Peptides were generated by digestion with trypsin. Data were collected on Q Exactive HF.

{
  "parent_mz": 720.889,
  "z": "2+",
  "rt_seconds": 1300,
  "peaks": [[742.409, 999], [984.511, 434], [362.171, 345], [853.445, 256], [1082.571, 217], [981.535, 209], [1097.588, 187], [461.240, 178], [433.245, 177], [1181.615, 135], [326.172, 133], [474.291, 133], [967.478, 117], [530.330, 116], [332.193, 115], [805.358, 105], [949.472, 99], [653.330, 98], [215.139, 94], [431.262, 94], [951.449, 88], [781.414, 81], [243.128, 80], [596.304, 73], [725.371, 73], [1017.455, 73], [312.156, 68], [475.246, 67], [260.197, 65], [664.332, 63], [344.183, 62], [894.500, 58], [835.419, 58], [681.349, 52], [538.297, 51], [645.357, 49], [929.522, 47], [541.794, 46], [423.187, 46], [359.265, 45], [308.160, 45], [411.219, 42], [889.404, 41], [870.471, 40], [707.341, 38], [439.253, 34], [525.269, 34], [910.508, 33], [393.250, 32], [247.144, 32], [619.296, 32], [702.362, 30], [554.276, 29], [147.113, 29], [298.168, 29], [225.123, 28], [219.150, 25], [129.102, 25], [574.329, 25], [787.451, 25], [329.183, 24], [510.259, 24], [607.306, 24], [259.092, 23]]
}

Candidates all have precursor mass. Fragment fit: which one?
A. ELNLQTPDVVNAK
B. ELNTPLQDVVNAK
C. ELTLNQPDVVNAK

C (ELTLNQPDVVNAK). Matched b and y ions per candidate: 6 for A, 5 for B and 10 for C.

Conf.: almost certain
Fragment ions: {"y7": 742.409, "y9": 984.511, "y8-17": 853.445, "y10": 1097.588, "y11-17": 1181.615, "b3-18": 326.172, "y9-17": 967.478, "y5": 530.330, "y3": 332.193, "a2": 215.139, "y4": 431.262, "internal PDVVNA": 596.304, "internal PDV": 312.156, "b3": 344.183, "y6": 645.357, "y8": 870.471, "b4-18": 439.253, "internal PDVVN": 525.269, "y1": 147.113, "b2-18": 225.123, "y1-18": 129.102, "internal TLN": 329.183}